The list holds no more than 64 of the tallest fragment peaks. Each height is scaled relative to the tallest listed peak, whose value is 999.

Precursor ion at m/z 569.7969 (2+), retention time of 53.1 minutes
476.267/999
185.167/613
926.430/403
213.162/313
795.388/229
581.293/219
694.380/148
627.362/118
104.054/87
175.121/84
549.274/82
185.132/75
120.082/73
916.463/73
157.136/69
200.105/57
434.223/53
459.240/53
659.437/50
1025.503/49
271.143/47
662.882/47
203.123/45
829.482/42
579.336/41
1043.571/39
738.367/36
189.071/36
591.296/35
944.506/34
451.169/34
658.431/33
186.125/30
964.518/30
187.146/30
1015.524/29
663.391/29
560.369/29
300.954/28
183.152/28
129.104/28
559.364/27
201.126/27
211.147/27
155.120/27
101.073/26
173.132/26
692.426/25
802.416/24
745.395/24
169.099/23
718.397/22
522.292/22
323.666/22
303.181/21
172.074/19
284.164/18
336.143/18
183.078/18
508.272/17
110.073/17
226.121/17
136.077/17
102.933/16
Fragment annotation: y1 +R at 175.121; y4 +PGF at 476.267; y5 +D at 591.296; y6 +F at 738.367; y7 +G at 795.388; y8 +M at 926.430; y9 +V at 1025.503; b2 +IV at 213.162; y4-NH3 at 459.240; a2 at 185.167; internal-MG at 189.071; internal-MGF at 336.143; internal-MGFD at 451.169; Imm-M at 104.054; Imm-F at 120.082
Plausible peptides:
1) IVMGFDPGFR: 99%
Elemental formula: C53H79N13O13S; Mass error: +13.3 ppm; Bond coverage: 7 of 9; Species: Leuconostoc gasicomitatum; Measured neutral mass: 1137.579 Da; Order not fixed by the main ion series: P7-F9
Probable co-eluting peptide: KTGDFPVGNVIFMQR (3+), giving y2 at 303.181; y3 at 434.223; b5 at 549.274; y4 at 581.293; y5 at 694.380; b7 at 745.395; b8 at 802.416; b9 at 916.463; y8 at 964.518

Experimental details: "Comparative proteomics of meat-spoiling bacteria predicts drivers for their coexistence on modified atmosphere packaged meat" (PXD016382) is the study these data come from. Experimental condition: material: bacterial cells; medium: meat simulation medium; time: exponential growth phase. Digest: trypsin. The peptide ions were fragmented by HCD; the mass spectrometer was Q Exactive HF-X.